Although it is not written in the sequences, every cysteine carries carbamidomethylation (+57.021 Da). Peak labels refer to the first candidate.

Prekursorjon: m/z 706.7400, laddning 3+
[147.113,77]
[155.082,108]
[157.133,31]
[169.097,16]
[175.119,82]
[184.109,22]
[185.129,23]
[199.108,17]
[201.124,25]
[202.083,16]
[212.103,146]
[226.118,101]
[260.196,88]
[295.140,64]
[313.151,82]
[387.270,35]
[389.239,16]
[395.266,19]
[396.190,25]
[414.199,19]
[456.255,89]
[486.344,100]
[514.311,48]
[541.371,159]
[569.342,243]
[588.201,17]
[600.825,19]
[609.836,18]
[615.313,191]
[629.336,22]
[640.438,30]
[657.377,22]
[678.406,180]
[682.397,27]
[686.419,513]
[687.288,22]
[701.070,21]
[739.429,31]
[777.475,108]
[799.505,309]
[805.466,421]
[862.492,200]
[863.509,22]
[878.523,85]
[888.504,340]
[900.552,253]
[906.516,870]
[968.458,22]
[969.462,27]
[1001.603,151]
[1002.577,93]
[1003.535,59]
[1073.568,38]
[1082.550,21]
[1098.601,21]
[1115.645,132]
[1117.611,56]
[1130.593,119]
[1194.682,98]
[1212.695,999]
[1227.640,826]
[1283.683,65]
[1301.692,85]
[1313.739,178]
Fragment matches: 157.133 (internal-IA-CO), 175.119 (y1), 184.109 (internal-PN-CO), 185.129 (internal-IA), 199.108 (internal-TP), 201.124 (internal-VT), 212.103 (internal-PN), 295.140 (internal-TPN-H2O), 313.151 (internal-TPN), 387.270 (y3), 414.199 (internal-TPNT), 456.255 (b4), 486.344 (y4), 569.342 (b5), 600.825 (b11-H2O++), 609.836 (b11++), 657.377 (y12++), 686.419 (y6), 701.070 (parent-NH3+++), 777.475 (a7), 799.505 (y7), 805.466 (b7), 878.523 (a8), 888.504 (b8-H2O), 900.552 (y8), 906.516 (b8), 1001.603 (y9), 1098.601 (y10-NH3), 1115.645 (y10), 1117.611 (b10), 1194.682 (y11-H2O), 1212.695 (y11), 1301.692 (b12-H2O), 1313.739 (y12)
Candidate peptides:
#1 VRAEIHVTPNTTIAEVVLR	99%
Chemical formula: C93H160N28O28; Mass error: +1.2 ppm; Share of listed intensity explained: 68%; Cleavages seen: 12 of 18; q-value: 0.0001; Protein's organism: Nitrososphaera viennensis; Measured neutral mass: 2117.198 Da

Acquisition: The sample derives from Nitrososphaera viennensis EN76. Experimental condition: strain: EN76; material: cells; treatment: copper limitation (TETA chelator); time: 13 days; extract: TRIzol protein extract. Digestion enzyme: trypsin. Source instrument: Q Exactive Plus. The peak lists were processed by MaxQuant, which moves fragments of known charge to their 1+ m/z.